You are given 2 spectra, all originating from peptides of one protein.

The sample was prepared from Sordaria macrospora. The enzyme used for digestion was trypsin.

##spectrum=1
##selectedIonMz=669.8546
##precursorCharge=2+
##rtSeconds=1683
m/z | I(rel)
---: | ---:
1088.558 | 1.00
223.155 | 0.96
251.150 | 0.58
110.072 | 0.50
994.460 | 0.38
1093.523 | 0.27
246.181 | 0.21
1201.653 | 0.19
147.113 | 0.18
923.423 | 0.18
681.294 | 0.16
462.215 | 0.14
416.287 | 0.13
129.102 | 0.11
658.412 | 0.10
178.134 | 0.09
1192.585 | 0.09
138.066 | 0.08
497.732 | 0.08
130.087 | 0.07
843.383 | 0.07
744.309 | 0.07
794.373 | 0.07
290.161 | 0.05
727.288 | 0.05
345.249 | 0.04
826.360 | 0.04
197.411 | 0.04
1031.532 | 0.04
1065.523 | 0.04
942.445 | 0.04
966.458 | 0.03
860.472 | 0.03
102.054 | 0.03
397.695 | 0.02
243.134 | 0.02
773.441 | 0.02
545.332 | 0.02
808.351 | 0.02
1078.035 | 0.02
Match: HIGGNSDLEAVVK (0.99)
Fragment matches:
ion	m/z
imm(E)	102.054
imm(H)	110.072
y1-H2O+	129.102
y1-NH3+	130.087
y1+	147.113
a2+	223.155
int. LE	243.134
y2+	246.181
b2+	251.150
b3-H2O+	290.161
y3+	345.249
b8++	397.695
y4+	416.287
b9++	462.215
b10++	497.732
y5+	545.332
y6+	658.412
b7+	681.294
y7+	773.441
b8+	794.373
y8+	860.472
b9+	923.423
a10+	966.458
b10+	994.460
y10+	1031.532
y11+	1088.558
b11+	1093.523
b12+	1192.585
y12+	1201.653

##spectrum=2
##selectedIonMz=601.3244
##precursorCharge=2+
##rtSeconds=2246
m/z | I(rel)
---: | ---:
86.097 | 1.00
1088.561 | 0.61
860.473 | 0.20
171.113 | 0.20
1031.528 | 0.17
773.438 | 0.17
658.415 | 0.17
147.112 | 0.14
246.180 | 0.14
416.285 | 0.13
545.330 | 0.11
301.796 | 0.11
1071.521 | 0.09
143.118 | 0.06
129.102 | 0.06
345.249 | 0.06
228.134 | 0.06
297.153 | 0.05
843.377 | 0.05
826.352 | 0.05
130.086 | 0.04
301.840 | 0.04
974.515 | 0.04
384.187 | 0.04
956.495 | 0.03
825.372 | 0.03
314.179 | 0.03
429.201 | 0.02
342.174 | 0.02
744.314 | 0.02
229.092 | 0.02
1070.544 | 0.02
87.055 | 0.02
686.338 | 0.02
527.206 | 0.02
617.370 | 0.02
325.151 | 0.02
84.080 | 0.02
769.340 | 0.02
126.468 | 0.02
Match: IGGNSDLEAVVK (0.99)
Fragment matches:
ion	m/z
imm(K-NH3)	84.080
imm(L/I)	86.097
imm(N)	87.055
y1-H2O+	129.102
y1-NH3+	130.086
a2+	143.118
y1+	147.112
b2+	171.113
b3+	228.134
int. GGN	229.092
y2+	246.180
a4+	314.179
b4-NH3+	325.151
b4+	342.174
y3+	345.249
y4+	416.285
b5+	429.201
b6-NH3+	527.206
y5+	545.330
y6+	658.415
b8-NH3+	769.340
y7+	773.438
y8+	860.473
y9-H2O+	956.495
y9+	974.515
y10+	1031.528
y11-H2O+	1070.544
y11-NH3+	1071.521
y11+	1088.561

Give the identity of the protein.
Glutaredoxin domain-containing protein (SMACR_03922, A0A8S9A1F4).

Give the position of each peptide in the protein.
HIGGNSDLEAVVK (166-178), IGGNSDLEAVVK (167-178).

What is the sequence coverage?
Sequence coverage: 13/196 residues, 7%.